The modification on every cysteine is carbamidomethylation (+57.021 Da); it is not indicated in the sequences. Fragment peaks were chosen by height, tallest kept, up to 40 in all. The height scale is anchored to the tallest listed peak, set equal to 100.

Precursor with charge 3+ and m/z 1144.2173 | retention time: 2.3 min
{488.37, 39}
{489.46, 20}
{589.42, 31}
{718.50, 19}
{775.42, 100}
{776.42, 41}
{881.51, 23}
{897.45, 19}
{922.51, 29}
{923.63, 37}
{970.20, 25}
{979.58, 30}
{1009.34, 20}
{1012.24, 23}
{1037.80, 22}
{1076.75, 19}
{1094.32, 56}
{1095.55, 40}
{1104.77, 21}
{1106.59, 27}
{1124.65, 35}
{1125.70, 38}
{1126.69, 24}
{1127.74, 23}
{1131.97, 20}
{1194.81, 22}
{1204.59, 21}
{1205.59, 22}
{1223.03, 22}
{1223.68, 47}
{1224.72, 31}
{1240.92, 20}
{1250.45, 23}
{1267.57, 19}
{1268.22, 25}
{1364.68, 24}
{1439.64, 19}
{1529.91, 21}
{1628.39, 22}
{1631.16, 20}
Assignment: [Acetyl]-NAQGELEIQVGDEVDVALDAVEDGFGETLLSR
Assignment confidence: 15%
Other contenders: [Acetyl]-NAQGEIEIQVGDEVDVALDAVEDGFGETLLSR [15%]
These differ only by I and L, which have the same mass.
Neutral mass: 3429.630 Da
Peak assignments (first sequence):
488.37 y4
589.42 y5
718.50 y6
775.42 y7
922.51 y8
979.58 y9
1223.68 y11
1125.70 y21^2
1267.57 y24^2
897.45 b8
1124.65 b10
1104.77 b21^2
1205.59 y11-H2O
1194.81 y23-H2O^2
1106.59 b10-H2O
776.42 y7 iso1
1224.72 y11 iso1

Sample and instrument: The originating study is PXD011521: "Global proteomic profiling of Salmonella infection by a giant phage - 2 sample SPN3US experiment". Protein cleavage by trypsin. Data acquired on LTQ Orbitrap Velos. Fragment tolerance: 0.5 m/z.